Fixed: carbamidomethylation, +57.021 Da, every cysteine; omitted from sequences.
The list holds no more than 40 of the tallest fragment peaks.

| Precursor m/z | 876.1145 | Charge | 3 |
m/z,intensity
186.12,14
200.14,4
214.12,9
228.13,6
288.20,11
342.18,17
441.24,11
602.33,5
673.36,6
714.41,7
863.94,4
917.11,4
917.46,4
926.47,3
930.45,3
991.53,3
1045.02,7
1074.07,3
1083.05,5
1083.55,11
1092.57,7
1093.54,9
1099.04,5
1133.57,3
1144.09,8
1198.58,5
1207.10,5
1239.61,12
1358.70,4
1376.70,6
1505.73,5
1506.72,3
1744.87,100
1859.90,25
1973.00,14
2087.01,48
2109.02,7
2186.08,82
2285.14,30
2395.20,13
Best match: NVQVVNLDPAAEHFTYNPLTDIR (99%)
Modifications: none
Calculated monoisotopic mass: 2625.3187 Da
Backbone bonds with an ion: 14 of 22
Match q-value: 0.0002
Species: Drosophila melanogaster
Precursor neutral mass: 2625.322 Da
Order not fixed by the main ion series: N1-V2, P9-A11, Y16-N17, P18-D21, I22-R23
Identified fragments:
m/z 1744.87: y15
m/z 2186.08: y19
m/z 2087.01: y18
m/z 2285.14: y20
m/z 1859.90: y16
m/z 342.18: b3
m/z 186.12: a2
m/z 1973.00: y17
m/z 2395.20: y21-18
m/z 1239.61: y10
m/z 288.20: y2
m/z 441.24: b4
m/z 1093.54: y19^2
m/z 214.12: b2
m/z 714.41: y6
m/z 1092.57: y9
m/z 228.13: internal VQ
m/z 1376.70: y11
m/z 1505.73: y12
m/z 1198.58: y21-17^2
m/z 1207.10: y21^2
m/z 200.14: internal VQ-28
m/z 1358.70: y11-18
m/z 863.94: y15-18^2
m/z 930.45: y16^2
m/z 991.53: y8

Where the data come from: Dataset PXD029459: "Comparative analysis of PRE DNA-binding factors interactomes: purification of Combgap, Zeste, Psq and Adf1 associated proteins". Sample organism: Drosophila melanogaster. Digestion protease: trypsin. Data were collected on Orbitrap Fusion Lumos.